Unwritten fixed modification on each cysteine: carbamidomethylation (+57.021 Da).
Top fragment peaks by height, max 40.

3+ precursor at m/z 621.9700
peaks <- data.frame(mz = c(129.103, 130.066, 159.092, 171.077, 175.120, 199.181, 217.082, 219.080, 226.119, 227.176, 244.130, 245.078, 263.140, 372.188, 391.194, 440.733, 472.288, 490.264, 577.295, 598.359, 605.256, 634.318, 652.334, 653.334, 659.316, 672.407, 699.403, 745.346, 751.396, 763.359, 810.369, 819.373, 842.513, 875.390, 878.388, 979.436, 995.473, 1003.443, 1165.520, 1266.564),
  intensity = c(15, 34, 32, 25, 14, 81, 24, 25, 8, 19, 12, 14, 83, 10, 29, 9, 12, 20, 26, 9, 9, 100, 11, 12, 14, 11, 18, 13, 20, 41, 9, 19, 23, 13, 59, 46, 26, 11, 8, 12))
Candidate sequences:
* LIDKQTWTDEGSVSER (0.90)
Modified residues: none | Molecular formula: C79H126N22O30 | Theoretical neutral mass: 1862.9010 Da | Organism: Homo sapiens | Observed mass: 1862.888 Da | Stretches of unproven order: D3-Q5, S14-E15
Explained peaks: Imm-W at 159.092, y1 at 175.120, a2 at 199.181, int. TD at 217.082, b2 at 227.176, int. DK at 244.130, int. DE at 245.078, int. DKQ at 372.188, y3 at 391.194, y4 at 490.264, y5 at 577.295, b5 at 598.359, y6 at 634.318, b6 at 699.403, y7-H2O at 745.346, y7 at 763.359, y14-H2O++ at 810.369, y14++ at 819.373, y8 at 878.388, y9 at 979.436, y10 at 1165.520, y11 at 1266.564

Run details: The sample was taken from Homo sapiens. Dissociation method: HCD.